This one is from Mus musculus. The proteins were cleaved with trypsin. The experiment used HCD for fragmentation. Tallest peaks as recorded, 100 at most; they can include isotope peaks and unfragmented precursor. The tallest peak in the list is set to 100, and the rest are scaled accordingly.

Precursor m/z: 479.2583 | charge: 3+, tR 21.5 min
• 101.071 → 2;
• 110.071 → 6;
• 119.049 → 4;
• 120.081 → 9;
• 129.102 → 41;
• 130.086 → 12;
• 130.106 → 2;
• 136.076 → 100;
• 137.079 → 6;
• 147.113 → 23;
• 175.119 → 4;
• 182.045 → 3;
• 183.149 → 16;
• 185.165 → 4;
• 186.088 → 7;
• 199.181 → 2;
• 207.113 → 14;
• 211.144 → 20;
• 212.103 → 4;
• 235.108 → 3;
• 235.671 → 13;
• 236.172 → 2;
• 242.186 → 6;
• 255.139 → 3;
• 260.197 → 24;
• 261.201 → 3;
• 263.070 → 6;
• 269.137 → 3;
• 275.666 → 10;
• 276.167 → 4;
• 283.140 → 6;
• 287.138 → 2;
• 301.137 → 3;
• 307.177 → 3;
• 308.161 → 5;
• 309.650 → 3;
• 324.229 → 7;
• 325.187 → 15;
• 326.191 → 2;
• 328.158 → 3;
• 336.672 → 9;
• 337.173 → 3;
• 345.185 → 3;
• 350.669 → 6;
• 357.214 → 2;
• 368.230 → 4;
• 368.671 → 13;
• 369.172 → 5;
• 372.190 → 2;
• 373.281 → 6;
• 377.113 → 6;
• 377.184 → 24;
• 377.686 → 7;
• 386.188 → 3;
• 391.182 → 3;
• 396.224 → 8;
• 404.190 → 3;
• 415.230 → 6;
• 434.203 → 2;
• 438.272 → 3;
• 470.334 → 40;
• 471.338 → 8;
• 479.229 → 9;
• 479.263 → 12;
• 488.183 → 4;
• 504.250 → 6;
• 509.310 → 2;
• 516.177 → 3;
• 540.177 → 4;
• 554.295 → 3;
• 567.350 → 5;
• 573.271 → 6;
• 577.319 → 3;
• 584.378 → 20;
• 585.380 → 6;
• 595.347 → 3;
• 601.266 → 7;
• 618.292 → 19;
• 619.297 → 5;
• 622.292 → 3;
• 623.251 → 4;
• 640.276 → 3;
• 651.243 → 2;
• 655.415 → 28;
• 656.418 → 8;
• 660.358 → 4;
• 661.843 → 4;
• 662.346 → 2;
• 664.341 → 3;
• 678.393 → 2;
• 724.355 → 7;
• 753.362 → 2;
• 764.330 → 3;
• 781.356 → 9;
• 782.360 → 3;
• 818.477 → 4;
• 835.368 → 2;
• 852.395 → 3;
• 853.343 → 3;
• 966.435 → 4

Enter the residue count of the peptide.
A total of 12 residues.

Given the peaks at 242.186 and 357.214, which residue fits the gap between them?
A difference of 115.028 is observed; it matches aspartate (D), residue mass 115.027.

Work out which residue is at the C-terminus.
Lysine, symbol K.

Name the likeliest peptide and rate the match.
  LKDM(ox)NYANPIIK (confidence 99%)

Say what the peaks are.
136.076 imm(Y)
129.102 y1-H2O
470.334 y4
655.415 y6
260.197 y2
147.113 y1
584.378 y5
211.144 internal PI
618.292 b5
183.149 internal PI-CO
325.187 internal NPI
207.113 internal YA-CO
235.671 y4++
130.086 y1-NH3
479.263 precursor+++
781.356 b6
471.338 y4 iso1
656.418 y6 iso1
396.224 internal ANPI
601.266 b5-NH3
186.088 internal AN
324.229 internal PII
137.079 imm(Y) iso1
504.250 b4
377.113 internal DM(ox)N
263.070 internal DM(ox)
283.140 internal ANP
242.186 b2
585.380 y5 iso1
373.281 y3
619.297 b5 iso1
567.350 y5-NH3
966.435 b8
540.177 internal DM(ox)NY
212.103 internal NP
661.843 y11++
818.477 y7
235.108 internal YA
852.395 b7
438.272 internal NPII
391.182 b6++
309.650 b5++
261.201 y2 iso1
764.330 b6-NH3
301.137 b5-NH3++
782.360 b6 iso1
554.295 b5-CH4SO
835.368 b7-NH3
753.362 a6
326.191 internal NPI iso1
662.346 y11++ iso1
236.172 y4++ iso1
130.106 y1-H2O iso1
357.214 b3

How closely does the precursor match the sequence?
Taking 479.2586 as the calculated m/z, the error equals -0.7 ppm.